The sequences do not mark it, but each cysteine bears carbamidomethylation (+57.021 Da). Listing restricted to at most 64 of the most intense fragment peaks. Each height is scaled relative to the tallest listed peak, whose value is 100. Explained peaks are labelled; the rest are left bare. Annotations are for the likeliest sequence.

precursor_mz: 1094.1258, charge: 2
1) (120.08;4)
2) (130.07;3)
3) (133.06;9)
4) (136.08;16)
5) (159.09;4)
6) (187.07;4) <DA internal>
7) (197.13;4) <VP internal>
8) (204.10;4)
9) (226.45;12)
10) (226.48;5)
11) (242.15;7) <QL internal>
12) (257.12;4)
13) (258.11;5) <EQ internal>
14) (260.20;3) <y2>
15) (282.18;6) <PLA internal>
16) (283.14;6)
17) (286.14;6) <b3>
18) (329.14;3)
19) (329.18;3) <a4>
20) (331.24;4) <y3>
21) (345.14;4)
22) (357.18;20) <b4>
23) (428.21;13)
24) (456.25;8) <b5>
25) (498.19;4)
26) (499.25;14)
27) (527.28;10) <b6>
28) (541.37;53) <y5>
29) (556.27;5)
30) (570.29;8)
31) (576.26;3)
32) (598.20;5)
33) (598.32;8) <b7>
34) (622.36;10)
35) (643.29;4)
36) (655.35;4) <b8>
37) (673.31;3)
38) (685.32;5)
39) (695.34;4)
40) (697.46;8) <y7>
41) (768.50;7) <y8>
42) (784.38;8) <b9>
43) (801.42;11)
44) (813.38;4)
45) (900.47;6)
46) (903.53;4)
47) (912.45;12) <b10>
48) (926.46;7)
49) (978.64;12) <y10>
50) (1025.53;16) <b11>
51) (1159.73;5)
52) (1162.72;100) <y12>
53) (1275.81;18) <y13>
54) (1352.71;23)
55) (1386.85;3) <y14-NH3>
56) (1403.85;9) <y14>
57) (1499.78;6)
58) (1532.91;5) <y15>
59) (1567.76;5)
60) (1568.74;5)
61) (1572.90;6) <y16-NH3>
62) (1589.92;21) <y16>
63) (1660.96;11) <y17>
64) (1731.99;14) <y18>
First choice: VDAAVAAGEQLPSPLAGVPLALK (confidence 99%)
Modifications: none; Elemental formula: C99H167N25O30; Monoisotopic mass: 2186.2311 Da; Precursor error: +2.7 ppm; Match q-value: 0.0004; Precursor neutral mass: 2186.237 Da; Order not fixed by the main ion series: V1-A3, P12-S13, P14-L15, G17-V18, P19-L20, L22-K23
Probably mixed in: FIGEEIFPGGQLPAVEDIEK, charge 2, m/z 1094.57; its peaks: 576.26: b5 | 900.47: y8 | 1352.71: y13 | 1499.78: y14

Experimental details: Experimental condition: organism: Mycobacterium smegmatis; material: cell lysate immunoprecipitate; treatment: anti-FLAG pull-down; time: 12 h growth. Cleaved with trypsin. MS instrument: orbitrap | fragmentation: HCD.